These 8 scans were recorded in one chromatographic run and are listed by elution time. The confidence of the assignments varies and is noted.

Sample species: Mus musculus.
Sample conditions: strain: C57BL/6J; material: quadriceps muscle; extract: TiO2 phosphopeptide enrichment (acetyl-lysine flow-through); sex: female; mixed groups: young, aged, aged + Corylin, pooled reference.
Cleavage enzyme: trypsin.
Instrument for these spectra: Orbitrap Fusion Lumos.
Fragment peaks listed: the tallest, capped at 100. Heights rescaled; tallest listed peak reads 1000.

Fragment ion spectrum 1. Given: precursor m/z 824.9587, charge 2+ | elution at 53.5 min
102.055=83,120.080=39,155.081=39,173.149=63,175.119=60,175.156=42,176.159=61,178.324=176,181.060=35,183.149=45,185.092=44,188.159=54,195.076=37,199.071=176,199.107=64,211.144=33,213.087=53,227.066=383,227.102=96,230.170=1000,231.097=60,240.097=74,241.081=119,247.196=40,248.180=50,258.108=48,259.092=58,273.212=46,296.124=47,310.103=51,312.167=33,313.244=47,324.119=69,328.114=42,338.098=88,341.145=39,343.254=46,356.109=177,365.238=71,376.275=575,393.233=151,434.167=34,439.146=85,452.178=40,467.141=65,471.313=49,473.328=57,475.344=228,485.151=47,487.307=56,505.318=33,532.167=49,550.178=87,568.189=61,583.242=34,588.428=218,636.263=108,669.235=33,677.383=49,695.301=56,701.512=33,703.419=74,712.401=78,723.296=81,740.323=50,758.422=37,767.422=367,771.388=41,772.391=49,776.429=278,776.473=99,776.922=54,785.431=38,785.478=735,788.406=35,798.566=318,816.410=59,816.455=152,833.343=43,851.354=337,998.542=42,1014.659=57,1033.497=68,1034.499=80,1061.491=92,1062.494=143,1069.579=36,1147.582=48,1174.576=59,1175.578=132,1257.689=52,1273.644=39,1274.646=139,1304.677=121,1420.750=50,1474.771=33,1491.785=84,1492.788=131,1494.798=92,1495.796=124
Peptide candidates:
  (+229.16)-YY(+79.97)SQPILVK(+229.16)	99%
Modified residues: a TMT 6/10/11-plex tag on the N-terminus, phosphorylation on Y2 and a TMT 6/10/11-plex tag on K9
Protein's organism: Mus musculus
Peaks accounted for: 230.17 is whole tag, 376.28 is y1, 851.35 is b4, 798.57 is y5, 475.34 is y2, 588.43 is y3, 393.23 is b1, 636.26 is b2, 1061.49 is b6, 723.30 is b3, 1034.50 is a6+i, 365.24 is a1, 1033.50 is a6, 1174.58 is b7, 695.30 is a3, 833.34 is b4-H2O, 1273.64 is b8, 701.51 is y4

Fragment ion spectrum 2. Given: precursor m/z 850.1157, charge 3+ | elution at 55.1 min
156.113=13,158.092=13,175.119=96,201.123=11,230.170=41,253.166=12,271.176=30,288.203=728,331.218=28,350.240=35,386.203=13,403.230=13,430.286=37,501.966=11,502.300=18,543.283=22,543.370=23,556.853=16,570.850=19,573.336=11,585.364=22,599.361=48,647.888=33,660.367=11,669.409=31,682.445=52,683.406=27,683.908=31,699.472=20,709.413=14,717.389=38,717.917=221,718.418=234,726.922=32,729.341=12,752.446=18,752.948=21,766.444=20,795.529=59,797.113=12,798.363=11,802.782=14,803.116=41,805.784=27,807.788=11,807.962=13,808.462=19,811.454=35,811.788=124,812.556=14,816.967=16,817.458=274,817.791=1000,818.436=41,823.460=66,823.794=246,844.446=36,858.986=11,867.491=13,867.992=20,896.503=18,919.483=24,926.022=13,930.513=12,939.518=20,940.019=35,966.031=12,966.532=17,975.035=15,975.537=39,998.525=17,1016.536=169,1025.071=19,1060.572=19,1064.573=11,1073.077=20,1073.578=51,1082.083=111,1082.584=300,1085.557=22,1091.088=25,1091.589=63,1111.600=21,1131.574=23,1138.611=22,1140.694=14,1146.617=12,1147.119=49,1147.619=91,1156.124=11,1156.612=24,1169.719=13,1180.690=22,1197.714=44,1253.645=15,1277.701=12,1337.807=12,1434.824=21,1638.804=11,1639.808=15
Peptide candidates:
  (+229.16)-TVIRLPSGSGPAS(+79.97)PTTGSAVDIR	99%
Modified residues: a TMT 6/10/11-plex tag on the N-terminus and phosphorylation on S13
Protein's organism: Mus musculus
Peaks accounted for: 288.20 is y2, 817.46 is p-H3PO4³⁺, 718.42 is b13-H3PO4²⁺+i, 717.92 is b13-H3PO4²⁺, 1016.54 is y10, 1082.08 is b21-H3PO4²⁺, 175.12 is y1, 795.53 is b5-NH3, 682.45 is b4-NH3, 599.36 is b10²⁺, 1197.71 is b10, 818.44 is y8, 230.17 is whole tag, 717.39 is y7, 430.29 is b2, 844.45 is p-NH3³⁺, 350.24 is b4²⁺, 940.02 is b18-H3PO4²⁺+i, 647.89 is b11²⁺, 683.91 is b12²⁺+i, 271.18 is y2-NH3, 331.22 is b1, 683.41 is b12²⁺, 919.48 is y9, 543.37 is b3, 1180.69 is b10-NH3, 543.28 is y11-H3PO4²⁺, 1085.56 is y11-H3PO4, 1434.82 is b13-H3PO4, 699.47 is b4, 939.52 is b18-H3PO4²⁺, 766.44 is b14-H3PO4²⁺, 867.99 is b16-H3PO4²⁺+i, 1060.57 is y22-H3PO4²⁺, 570.85 is b9²⁺, 502.30 is y4, 998.53 is y10-H2O, 816.97 is b15-H3PO4²⁺, 975.04 is b19-H3PO4²⁺, 1253.65 is y13-H3PO4, 1639.81 is y18-H3PO4+i, 812.56 is b5, 1140.69 is b9, 386.20 is y3-NH3, 158.09 is y1-NH3, 403.23 is y3, 867.49 is b16-H3PO4²⁺, 1169.72 is a10, 1638.80 is y18-H3PO4, 573.34 is y5, 660.37 is y6

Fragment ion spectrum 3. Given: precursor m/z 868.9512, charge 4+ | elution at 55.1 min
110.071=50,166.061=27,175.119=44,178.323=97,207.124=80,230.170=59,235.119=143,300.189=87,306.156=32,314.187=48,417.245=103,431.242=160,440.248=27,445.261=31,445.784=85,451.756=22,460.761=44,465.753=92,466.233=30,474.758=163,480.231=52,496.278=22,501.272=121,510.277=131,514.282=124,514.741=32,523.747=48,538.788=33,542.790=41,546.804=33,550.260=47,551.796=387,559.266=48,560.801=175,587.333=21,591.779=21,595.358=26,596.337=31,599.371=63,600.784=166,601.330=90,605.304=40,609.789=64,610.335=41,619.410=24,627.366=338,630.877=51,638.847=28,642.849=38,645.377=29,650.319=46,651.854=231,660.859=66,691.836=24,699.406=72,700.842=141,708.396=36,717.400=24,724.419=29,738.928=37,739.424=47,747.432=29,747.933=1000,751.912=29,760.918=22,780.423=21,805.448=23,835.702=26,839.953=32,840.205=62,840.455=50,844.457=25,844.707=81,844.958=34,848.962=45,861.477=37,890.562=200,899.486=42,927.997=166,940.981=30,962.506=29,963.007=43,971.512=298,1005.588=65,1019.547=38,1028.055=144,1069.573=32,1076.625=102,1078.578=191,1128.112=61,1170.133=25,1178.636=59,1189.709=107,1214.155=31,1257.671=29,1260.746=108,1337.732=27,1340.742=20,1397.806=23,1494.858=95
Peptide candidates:
  (+229.16)-SQS(+79.97)LPHSATVTLSGTSDPHALADSALSK(+229.16)R	90%
  (+229.16)-S(+79.97)QSLPHSATVTLSGTSDPHALADSALSK(+229.16)R	10%
Modified residues: a TMT 6/10/11-plex tag on the N-terminus, phosphorylation on S3 and a TMT 6/10/11-plex tag on K28
Protein's organism: Mus musculus
Peaks accounted for (top candidate): 747.93 is y12²⁺, 627.37 is b4-H3PO4, 971.51 is y17²⁺, 890.56 is y6, 1078.58 is y19²⁺, 560.80 is b9-H3PO4²⁺, 600.78 is b9-H2O²⁺, 928.00 is y16²⁺, 474.76 is b7-H3PO4²⁺, 431.24 is b6-H3PO4²⁺, 1028.06 is y18²⁺, 235.12 is int PH, 700.84 is b11-H2O²⁺, 510.28 is b8-H3PO4²⁺, 514.28 is b3-H3PO4, 1260.75 is y10, 1189.71 is y9, 1076.63 is y8, 1494.86 is y12, 445.78 is y6²⁺, 844.71 is p-H3PO4⁴⁺+i, 207.12 is int PH-CO, 699.41 is y11²⁺, 660.86 is b11-H3PO4²⁺, 1005.59 is y7, 609.79 is b9²⁺, 1128.11 is y20²⁺, 1178.64 is y21²⁺, 230.17 is whole tag, 480.23 is b6²⁺, 630.88 is y10²⁺, 110.07 is imm. H, 840.46 is y14-NH3²⁺, 523.75 is b7²⁺, 559.27 is b8²⁺, 550.26 is b8-H2O²⁺, 739.42 is y12-NH3²⁺, 650.32 is b10-H2O²⁺, 848.96 is y14²⁺, 175.12 is y1, 963.01 is y17-NH3²⁺, 899.49 is y15²⁺, 610.34 is b10-H3PO4²⁺, 605.30 is int PHALAD, 1019.55 is b8-H3PO4, 738.93 is y12-H2O²⁺, 861.48 is b6-H3PO4, 844.96 is p-H3PO4⁴⁺+2i, 306.16 is int PHA, 1069.57 is y19-H2O²⁺, 839.95 is b15-H3PO4²⁺, 514.74 is b7-H2O²⁺, 1214.16 is y22²⁺, 445.26 is b2, 940.98 is b17-H3PO4²⁺, 962.51 is y17-H2O²⁺, 724.42 is b5-H3PO4, 1257.67 is y23²⁺, 595.36 is y9²⁺, 844.46 is p-H3PO4⁴⁺, 1170.13 is y21-NH3²⁺, 717.40 is b12-H3PO4²⁺, 619.41 is y3, 805.45 is y13²⁺, 1397.81 is y11, 760.92 is b13-H3PO4²⁺

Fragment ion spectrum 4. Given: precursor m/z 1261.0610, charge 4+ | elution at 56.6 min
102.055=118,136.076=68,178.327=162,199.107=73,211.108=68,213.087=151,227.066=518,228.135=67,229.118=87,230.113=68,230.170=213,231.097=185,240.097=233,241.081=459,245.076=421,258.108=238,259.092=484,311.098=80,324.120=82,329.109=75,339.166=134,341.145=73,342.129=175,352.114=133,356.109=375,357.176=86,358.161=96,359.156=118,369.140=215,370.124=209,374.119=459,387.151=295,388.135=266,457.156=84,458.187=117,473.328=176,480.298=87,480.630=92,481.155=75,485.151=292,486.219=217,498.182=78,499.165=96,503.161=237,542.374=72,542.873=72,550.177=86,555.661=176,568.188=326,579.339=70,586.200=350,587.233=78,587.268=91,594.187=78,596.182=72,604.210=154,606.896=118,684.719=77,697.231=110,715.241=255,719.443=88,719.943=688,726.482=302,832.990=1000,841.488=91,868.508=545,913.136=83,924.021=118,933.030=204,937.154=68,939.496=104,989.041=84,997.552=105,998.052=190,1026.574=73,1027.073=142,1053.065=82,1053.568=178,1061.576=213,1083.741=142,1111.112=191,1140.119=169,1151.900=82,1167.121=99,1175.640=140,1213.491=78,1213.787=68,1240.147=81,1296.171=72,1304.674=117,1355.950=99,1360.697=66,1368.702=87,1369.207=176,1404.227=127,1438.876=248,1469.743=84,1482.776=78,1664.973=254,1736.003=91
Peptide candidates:
  (+42.01)-SDEETEQVEEQY(+79.97)EEEEEAQEEEVQEEAPEPEEK(+229.16)PRPK(+229.16)	95%
  (+42.01)-SDEET(+79.97)EQVEEQYEEEEEAQEEEVQEEAPEPEEK(+229.16)PRPK(+229.16)	5%
Modified residues: acetylation on the N-terminus, phosphorylation on Y12, a TMT 6/10/11-plex tag on K33 and a TMT 6/10/11-plex tag on K37
Protein's organism: Mus musculus
Peaks accounted for (top candidate): 832.99 is y10²⁺, 719.94 is y8²⁺, 868.51 is y11²⁺, 227.07 is b2-H2O, 259.09 is int EE, 374.12 is b3, 241.08 is int EE-H2O, 245.08 is b2, 356.11 is b3-H2O, 586.20 is b5-H2O, 726.48 is y4, 387.15 is int EEQ, 485.15 is b4-H2O, 388.14 is int EEE, 715.24 is b6-H2O, 1664.97 is y10, 1438.88 is y8, 258.11 is int EQ, 503.16 is b4, 240.10 is int EQ-H2O, 486.22 is int EQVE, 369.14 is int EEQ-H2O, 230.17 is whole tag, 1061.58 is y14²⁺, 370.12 is int EEE-H2O, 933.03 is y12²⁺, 1111.11 is y15²⁺, 998.05 is y13²⁺+i, 231.10 is int ET, 1053.57 is y14-NH3²⁺+i, 1369.21 is y19²⁺+i, 473.33 is y2, 555.66 is y10³⁺, 604.21 is b5, 213.09 is int ET-H2O, 1083.74 is y5, 1175.64 is y16²⁺, 339.17 is int EQV-H2O, 1404.23 is y20²⁺, 102.06 is a1, 606.90 is y6²⁺, 359.16 is int TEQ, 924.02 is y12-H2O²⁺, 458.19 is int EEAQ, 1304.67 is y18²⁺, 997.55 is y13²⁺, 939.50 is int PEPEEK(+229.16), 1167.12 is y16-NH3²⁺, 358.16 is int VEE, 480.63 is y8³⁺+i, 1736.00 is y11, 480.30 is y8³⁺, 229.12 is int VE, 1368.70 is y19²⁺, 357.18 is int EQV, 989.04 is y13-NH3²⁺, 1053.07 is y14-NH3²⁺, 1240.15 is y17²⁺, 341.15 is int TEQ-H2O, 1296.17 is y18-NH3²⁺, 542.87 is y5²⁺+i, 542.37 is y5²⁺, 579.34 is y11³⁺, 230.11 is int EQ-CO, 211.11 is int VE-H2O, 136.08 is imm. Y, 228.14 is int QV

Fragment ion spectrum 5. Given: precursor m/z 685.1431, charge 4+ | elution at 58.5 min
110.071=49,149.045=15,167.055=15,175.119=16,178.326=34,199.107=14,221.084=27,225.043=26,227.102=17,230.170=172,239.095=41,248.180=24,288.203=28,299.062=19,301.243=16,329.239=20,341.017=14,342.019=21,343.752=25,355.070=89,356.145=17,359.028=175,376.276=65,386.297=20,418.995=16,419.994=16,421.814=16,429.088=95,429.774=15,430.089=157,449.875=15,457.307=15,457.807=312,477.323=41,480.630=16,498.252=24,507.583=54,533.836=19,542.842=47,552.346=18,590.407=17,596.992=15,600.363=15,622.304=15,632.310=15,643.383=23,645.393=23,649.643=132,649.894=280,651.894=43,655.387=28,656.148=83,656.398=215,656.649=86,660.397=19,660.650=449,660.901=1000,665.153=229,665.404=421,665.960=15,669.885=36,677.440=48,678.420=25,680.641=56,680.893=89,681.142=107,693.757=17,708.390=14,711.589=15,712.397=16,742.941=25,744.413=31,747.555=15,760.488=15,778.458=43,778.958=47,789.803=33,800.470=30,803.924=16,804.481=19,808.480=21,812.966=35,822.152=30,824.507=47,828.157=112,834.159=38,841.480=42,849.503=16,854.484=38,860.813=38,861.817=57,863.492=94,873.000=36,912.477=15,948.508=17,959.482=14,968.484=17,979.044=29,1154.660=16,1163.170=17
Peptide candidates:
  (+229.16)-VK(+229.16)IDTS(+79.97)AESSK(+229.16)FSLTK(+229.16)	90%
  (+229.16)-VK(+229.16)IDT(+79.97)SAESSK(+229.16)FSLTK(+229.16)	5%
Modified residues: a TMT 6/10/11-plex tag on the N-terminus, a TMT 6/10/11-plex tag on K2, phosphorylation on S6, a TMT 6/10/11-plex tag on K11 and a TMT 6/10/11-plex tag on K16
Protein's organism: Mus musculus
Peaks accounted for (top candidate): 660.90 is p-H3PO4⁴⁺+i, 660.65 is p-H3PO4⁴⁺, 457.81 is b4²⁺, 230.17 is whole tag, 681.14 is p-NH3⁴⁺+i, 863.49 is y12-H3PO4²⁺, 680.89 is p-NH3⁴⁺, 376.28 is y1, 680.64 is p-H2O⁴⁺, 677.44 is y4, 824.51 is y5, 542.84 is b6-H3PO4²⁺, 778.96 is y10²⁺+i, 778.46 is y10²⁺, 477.32 is y2, 812.97 is y11-H3PO4²⁺, 742.94 is y9²⁺, 343.75 is b2²⁺, 678.42 is y8²⁺, 329.24 is b1, 590.41 is y3, 301.24 is a1, 912.48 is y12²⁺

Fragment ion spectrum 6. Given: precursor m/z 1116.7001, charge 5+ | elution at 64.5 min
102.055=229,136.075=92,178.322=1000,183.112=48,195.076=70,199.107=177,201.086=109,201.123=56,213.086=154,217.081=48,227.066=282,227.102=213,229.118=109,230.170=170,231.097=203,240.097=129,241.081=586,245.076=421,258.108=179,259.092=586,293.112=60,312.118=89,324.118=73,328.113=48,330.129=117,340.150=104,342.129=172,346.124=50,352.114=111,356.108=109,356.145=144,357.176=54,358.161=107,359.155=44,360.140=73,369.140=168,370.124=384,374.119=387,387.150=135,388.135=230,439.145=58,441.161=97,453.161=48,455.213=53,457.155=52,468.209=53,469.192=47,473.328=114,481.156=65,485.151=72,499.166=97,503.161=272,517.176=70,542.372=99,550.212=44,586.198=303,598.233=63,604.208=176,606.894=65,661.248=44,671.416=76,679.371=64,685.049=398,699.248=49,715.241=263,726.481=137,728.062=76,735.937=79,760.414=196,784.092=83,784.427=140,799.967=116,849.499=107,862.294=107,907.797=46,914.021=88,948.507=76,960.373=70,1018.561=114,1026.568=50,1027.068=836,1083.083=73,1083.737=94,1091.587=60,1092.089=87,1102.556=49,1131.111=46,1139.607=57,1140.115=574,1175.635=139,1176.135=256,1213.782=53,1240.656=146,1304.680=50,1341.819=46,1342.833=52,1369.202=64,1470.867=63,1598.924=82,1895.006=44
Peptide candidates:
  (+229.16)-MSDEET(+79.97)EQVEEQYEEEEEAQEEEVQEEEEVQEEEK(+229.16)PRPK(+229.16)	25%
  (+229.16)-MS(+79.97)DEETEQVEEQYEEEEEAQEEEVQEEEEVQEEEK(+229.16)PRPK(+229.16)	20%
  (+229.16)-MSDEETEQVEEQY(+79.97)EEEEEAQEEEVQEEEEVQEEEK(+229.16)PRPK(+229.16)	10%
Peaks accounted for (top candidate): 102.06 is imm. E, 230.17 is whole tag, 726.48 is y4, 799.97 is y9²⁺, 473.33 is y2, 849.50 is y10²⁺, 542.37 is y5²⁺, 1083.74 is y5, 136.08 is imm. Y, 914.02 is y11²⁺, 1598.92 is y9, 735.94 is y8²⁺, 671.42 is y7²⁺, 606.89 is y6²⁺, 1470.87 is y8, 1342.83 is y7+i, 1341.82 is y7

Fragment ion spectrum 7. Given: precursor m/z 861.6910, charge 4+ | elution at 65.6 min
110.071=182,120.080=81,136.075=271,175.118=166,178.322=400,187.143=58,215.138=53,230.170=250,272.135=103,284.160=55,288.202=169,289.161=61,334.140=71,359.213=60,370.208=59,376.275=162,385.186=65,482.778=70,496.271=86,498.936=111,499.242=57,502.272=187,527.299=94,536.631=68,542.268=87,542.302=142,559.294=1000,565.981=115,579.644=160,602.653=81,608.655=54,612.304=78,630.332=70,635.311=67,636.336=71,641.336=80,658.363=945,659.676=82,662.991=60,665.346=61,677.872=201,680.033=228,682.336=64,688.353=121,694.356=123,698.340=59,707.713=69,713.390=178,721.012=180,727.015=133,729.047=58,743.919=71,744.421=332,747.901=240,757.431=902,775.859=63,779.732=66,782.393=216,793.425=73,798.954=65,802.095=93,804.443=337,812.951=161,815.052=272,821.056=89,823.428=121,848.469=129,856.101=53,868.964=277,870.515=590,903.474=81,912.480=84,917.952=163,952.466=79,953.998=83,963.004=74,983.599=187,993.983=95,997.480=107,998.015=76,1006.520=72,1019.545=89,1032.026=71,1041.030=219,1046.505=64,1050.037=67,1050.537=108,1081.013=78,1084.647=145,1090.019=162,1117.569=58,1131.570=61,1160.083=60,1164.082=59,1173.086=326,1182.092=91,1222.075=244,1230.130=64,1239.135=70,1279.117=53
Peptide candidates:
  (+229.16)-EHGESLDK(+229.16)AS(+79.97)IESTSSYTLLVVGNVNR	99%
Modified residues: a TMT 6/10/11-plex tag on the N-terminus, a TMT 6/10/11-plex tag on K8 and phosphorylation on S10
Protein's organism: Mus musculus
Peaks accounted for: 559.29 is y5, 658.36 is y6, 757.43 is y7, 870.52 is y8, 804.44 is b11-H3PO4²⁺, 868.96 is b12-H3PO4²⁺, 136.08 is imm. Y, 230.17 is whole tag, 1222.08 is b18-H2O²⁺, 747.90 is b10-H3PO4²⁺, 677.87 is b8²⁺, 502.27 is y4, 983.60 is y9, 110.07 is imm. H, 713.39 is b9²⁺, 175.12 is y1, 917.95 is b12²⁺, 1090.02 is b16-H2O²⁺, 1084.65 is y10, 1050.54 is b16-H3PO4²⁺+i, 997.48 is b7, 272.14 is y2-NH3, 1182.09 is b18-H3PO4²⁺, 821.06 is b18³⁺, 542.27 is y5-NH3, 496.27 is b2, 912.48 is b13-H3PO4²⁺, 641.34 is y6-NH3, 952.47 is b13-H2O²⁺, 612.30 is b12³⁺, 963.00 is b14-H3PO4²⁺, 1006.52 is b15-H3PO4²⁺, 1050.04 is b16-H3PO4²⁺, 385.19 is b5²⁺, 682.34 is b4, 1046.51 is b15-H2O²⁺, 1131.57 is b17-H3PO4²⁺, 289.16 is y2, 359.21 is b1, 370.21 is int VVGN, 187.14 is int TL-CO, 499.24 is b7²⁺, 215.14 is int TL, 1279.12 is b19-NH3²⁺

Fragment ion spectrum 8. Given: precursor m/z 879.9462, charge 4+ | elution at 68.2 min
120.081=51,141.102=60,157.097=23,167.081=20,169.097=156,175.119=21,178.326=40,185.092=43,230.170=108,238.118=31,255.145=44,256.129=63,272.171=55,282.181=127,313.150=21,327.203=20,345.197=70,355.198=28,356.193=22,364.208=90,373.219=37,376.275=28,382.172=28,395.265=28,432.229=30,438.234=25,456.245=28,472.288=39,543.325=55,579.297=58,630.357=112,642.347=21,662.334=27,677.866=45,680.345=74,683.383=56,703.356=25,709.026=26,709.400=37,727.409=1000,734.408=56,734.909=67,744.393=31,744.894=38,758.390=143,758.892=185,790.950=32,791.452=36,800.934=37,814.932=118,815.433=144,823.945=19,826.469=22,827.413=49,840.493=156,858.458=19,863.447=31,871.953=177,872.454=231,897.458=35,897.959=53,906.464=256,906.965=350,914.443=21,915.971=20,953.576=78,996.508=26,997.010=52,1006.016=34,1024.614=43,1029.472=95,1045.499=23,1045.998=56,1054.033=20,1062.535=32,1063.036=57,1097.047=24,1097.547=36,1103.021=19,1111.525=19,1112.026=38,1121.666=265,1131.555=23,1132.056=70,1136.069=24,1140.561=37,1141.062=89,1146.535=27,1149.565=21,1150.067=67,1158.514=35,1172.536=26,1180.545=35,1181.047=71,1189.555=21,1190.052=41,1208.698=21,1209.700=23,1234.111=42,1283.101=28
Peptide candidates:
  (+229.16)-DSFTFSDEK(+229.16)LNS(+79.97)PTNSSPALLPSAVTPR	95%
Modified residues: a TMT 6/10/11-plex tag on the N-terminus, a TMT 6/10/11-plex tag on K9 and phosphorylation on S12
Protein's organism: Mus musculus
Peaks accounted for: 727.41 is y7, 906.97 is b12-H3PO4²⁺+i, 1121.67 is y11, 906.46 is b12-H3PO4²⁺, 872.45 is b11²⁺+i, 758.89 is b9²⁺+i, 871.95 is b11²⁺, 169.10 is int PA, 840.49 is y8, 815.43 is b10²⁺+i, 758.39 is b9²⁺, 282.18 is int PAL, 814.93 is b10²⁺, 630.36 is y6, 230.17 is whole tag, 1029.47 is b7, 364.21 is y7²⁺, 953.58 is y9, 680.35 is b4, 345.20 is b1, 256.13 is int SPA, 141.10 is int PA-CO, 579.30 is b3, 1063.04 is b15-H3PO4²⁺+i, 1046.00 is b14-NH3²⁺, 543.33 is y5, 272.17 is y2, 120.08 is imm. F, 827.41 is b5, 255.15 is y2-NH3, 185.09 is int SP, 1024.61 is y10, 1190.05 is b17-NH3²⁺, 472.29 is y4, 1112.03 is b15²⁺+i, 709.40 is y7-H2O, 373.22 is y3, 1158.51 is b8, 897.46 is y23³⁺, 1062.54 is b15-H3PO4²⁺, 863.45 is b11-NH3²⁺, 238.12 is int SPA-H2O, 432.23 is b2, 395.27 is int PALL, 456.25 is int PSAVT, 355.20 is int PSAV, 1146.54 is b16-NH3²⁺, 662.33 is b4-H2O, 1045.50 is b14-H2O²⁺, 1209.70 is y12+i, 157.10 is int SP-CO, 356.19 is y3-NH3, 1149.57 is b17-H3PO4²⁺, 914.44 is b6, 1189.56 is b17-H2O²⁺, 175.12 is y1, 1208.70 is y12, 313.15 is int PTN, 167.08 is int SP-H2O, 1111.53 is b15²⁺, 1103.02 is b15-NH3²⁺